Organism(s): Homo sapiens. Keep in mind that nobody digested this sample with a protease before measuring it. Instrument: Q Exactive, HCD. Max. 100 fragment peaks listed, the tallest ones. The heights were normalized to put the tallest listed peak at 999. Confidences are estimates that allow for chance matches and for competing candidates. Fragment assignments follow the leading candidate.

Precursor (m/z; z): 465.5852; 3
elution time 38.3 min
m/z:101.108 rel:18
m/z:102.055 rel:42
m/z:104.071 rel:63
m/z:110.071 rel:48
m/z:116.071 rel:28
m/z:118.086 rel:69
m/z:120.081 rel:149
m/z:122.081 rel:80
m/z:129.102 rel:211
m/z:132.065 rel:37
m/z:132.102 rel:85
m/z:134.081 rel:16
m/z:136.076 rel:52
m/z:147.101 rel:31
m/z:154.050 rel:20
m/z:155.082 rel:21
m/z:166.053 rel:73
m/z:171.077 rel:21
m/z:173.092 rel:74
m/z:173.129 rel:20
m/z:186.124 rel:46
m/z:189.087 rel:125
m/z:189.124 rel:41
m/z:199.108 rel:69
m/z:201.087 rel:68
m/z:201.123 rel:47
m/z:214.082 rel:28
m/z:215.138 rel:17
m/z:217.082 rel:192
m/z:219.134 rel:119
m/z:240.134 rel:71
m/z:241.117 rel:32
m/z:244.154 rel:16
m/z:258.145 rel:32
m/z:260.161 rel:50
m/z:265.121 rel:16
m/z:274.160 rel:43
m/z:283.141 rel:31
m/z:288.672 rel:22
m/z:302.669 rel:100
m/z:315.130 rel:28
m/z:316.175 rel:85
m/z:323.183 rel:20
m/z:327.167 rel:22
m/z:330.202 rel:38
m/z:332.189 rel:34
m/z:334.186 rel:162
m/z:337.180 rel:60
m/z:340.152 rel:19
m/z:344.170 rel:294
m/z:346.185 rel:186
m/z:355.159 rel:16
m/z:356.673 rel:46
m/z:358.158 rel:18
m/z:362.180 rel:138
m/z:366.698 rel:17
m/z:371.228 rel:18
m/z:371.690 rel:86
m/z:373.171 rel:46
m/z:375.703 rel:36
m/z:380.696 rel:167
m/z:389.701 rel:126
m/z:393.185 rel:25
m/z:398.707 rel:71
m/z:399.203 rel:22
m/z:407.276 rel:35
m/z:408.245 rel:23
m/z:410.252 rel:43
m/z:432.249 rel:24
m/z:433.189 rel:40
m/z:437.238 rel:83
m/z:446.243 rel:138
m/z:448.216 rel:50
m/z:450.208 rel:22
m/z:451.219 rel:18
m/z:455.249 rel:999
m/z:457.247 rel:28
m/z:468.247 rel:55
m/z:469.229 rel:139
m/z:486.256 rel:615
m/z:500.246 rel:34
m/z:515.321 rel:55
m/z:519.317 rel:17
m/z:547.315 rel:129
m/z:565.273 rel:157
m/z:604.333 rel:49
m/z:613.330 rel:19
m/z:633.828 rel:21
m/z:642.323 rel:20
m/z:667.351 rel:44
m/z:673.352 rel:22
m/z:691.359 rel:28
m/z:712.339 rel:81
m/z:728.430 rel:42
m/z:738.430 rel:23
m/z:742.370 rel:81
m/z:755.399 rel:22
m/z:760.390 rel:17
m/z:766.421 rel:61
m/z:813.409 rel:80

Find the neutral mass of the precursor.
The neutral mass is 1393.734 Da, from (m/z − 1.00728) × 3.

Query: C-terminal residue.
L/I (leucine or isoleucine).

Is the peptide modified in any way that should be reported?
No modifications to list.

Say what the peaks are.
[(132.102, "y1"), (219.134, "y2"), (500.246, "y5"), (455.249, "y9^2"), (633.828, "y12^2"), (258.145, "b2"), (371.228, "b3"), (486.256, "b4"), (201.123, "y2-H2O"), (446.243, "y9-H2O^2"), (240.134, "b2-H2O"), (241.117, "b2-NH3"), (468.247, "b4-H2O"), (469.229, "b4-NH3"), (101.108, "a1"), (340.152, "int. ELD-H2O"), (358.158, "int. ELD"), (410.252, "int. PRGV"), (604.333, "int. PRGVHG"), (102.055, "E immonium"), (110.071, "H immonium")]

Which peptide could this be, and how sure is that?
KELDPRGVHGSSL
Probability correct: 99%
Alternative assignments: none